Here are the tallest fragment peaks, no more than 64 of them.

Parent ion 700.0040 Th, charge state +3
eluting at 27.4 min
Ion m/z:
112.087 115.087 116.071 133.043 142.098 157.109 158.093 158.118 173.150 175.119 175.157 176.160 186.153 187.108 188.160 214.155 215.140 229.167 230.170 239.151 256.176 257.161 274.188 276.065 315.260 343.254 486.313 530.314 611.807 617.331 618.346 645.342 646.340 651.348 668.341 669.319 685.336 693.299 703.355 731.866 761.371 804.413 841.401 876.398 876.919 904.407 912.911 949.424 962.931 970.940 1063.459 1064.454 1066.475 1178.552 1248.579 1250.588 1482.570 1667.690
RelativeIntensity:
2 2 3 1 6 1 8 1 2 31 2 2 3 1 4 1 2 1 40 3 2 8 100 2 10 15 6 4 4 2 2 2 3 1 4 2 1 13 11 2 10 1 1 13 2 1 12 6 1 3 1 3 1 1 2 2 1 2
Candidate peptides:
1. [TMT6plex]-IE[Methyl]C[Carbamidomethyl]DDK[TMT6plex]GDGSC[Carbamidomethyl]DVR: probable, 90%
Mass error: +1.4 ppm | Intensity explained: 81% | Bond coverage: 10 of 13 | Measured neutral mass: 2096.990 Da | Residues whose order the peaks leave open: G7-D8, S10-D12
Fragment matches: 175.119 (y1); 274.188 (y2); 693.299 (y6); 611.807 (y9++); 669.319 (y10++); 343.254 (b1); 486.313 (b2); 646.340 (b3); 761.371 (b4); 876.398 (b5); 617.331 (b6++); 703.355 (b8++); 731.866 (b9++); 912.911 (b12++); 157.109 (y1-H2O); 158.093 (y1-NH3); 256.176 (y2-H2O); 257.161 (y2-NH3); 904.407 (b12-NH3++); 315.260 (a1); 618.346 (a3); 276.065 (int. C[Carbamidomethyl]D); 530.314 (int. DK[TMT6plex]G); 645.342 (int. DDK[TMT6plex]G); 112.087 (Imm-R-NH3); 133.043 (Imm-C(cam)); 230.170 (tag ion)

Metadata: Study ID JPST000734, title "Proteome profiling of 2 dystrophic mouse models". The biological material was derived from Mus musculus. The proteins underwent trypsin digestion. Spectra were acquired by HCD fragmentation; the instrument was Q Exactive.